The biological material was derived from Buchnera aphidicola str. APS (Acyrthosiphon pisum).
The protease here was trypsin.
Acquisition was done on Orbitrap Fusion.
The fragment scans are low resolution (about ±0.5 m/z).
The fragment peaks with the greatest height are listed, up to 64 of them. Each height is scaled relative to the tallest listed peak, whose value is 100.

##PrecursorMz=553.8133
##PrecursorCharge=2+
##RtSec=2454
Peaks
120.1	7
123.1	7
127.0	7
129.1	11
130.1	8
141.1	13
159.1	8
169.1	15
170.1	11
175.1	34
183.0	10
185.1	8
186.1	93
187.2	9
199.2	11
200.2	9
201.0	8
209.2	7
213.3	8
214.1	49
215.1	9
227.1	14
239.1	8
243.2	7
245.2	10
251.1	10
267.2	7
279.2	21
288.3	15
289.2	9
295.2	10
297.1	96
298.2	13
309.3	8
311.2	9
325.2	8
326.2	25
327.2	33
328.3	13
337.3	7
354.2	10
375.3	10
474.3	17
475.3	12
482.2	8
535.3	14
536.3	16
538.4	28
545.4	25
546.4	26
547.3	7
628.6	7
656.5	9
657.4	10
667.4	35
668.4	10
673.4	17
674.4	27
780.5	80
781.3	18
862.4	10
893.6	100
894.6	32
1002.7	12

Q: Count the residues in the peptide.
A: 9 amino acid residues.

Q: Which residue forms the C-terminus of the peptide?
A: Arginine, R.

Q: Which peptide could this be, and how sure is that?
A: NVILEYLSR
Posterior probability: 99%

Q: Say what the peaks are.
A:
mz,ion
175.1,y1
375.3,y3
538.4,y4
667.4,y5
780.5,y6
893.6,y7
214.1,b2
327.2,b3
245.2,y2-NH3
325.2,y5-H2O(2+)
309.3,b3-H2O
186.1,a2
668.4,y5+i
781.3,y6+i
894.6,y7+i

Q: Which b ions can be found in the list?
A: b2 and b3.

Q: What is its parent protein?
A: Periplasmic chaperone PpiD (ppiD, P57550), residues 587 to 595.

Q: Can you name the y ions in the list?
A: y1, y3, y4, y5, y6 and y7.

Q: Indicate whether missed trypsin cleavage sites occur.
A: Missed sites: 0.